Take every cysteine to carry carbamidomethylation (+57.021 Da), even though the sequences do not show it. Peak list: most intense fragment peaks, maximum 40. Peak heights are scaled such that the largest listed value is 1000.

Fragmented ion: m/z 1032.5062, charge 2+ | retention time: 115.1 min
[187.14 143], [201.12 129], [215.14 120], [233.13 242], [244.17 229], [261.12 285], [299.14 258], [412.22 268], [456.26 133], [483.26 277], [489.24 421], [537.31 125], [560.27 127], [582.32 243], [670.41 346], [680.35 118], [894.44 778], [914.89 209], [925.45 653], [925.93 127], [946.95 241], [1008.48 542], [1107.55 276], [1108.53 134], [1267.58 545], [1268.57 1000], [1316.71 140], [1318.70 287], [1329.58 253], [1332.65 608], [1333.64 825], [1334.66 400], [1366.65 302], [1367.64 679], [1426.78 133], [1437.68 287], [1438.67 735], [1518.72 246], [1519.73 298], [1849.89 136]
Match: TLPSN[+0.9840]LAVCVNPEMQYVK, probability 0.85
Modified residues: deamidation on N5
Explained intensity: 30%
Cleavages seen: 8 of 17
Protein: Isoleucine--tRNA ligase, cytoplasmic (IARS1, P41252)
Taxon: Homo sapiens
Observed mass: 2062.998 Da
Order not shown by the fragments: T1-L2, P3-L6, P12-M14, Q15-K18
Marked peaks:
187.14: a2
215.14: b2
537.31: y4
680.35: b7-H2O
894.44: y7
925.45: y16++
1008.48: y8
1107.55: y9
1267.58: y10
1366.65: y11
1437.68: y12
1849.89: y16

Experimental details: Organism of origin: Homo sapiens. Sample conditions: run type: fraction series; material: cell lysate tryptic digest; method: 2D SCX-RP UHPLC-MS/MS, long gradients; fraction: SCX 20 mM salt step. Precursors were fragmented using HCD.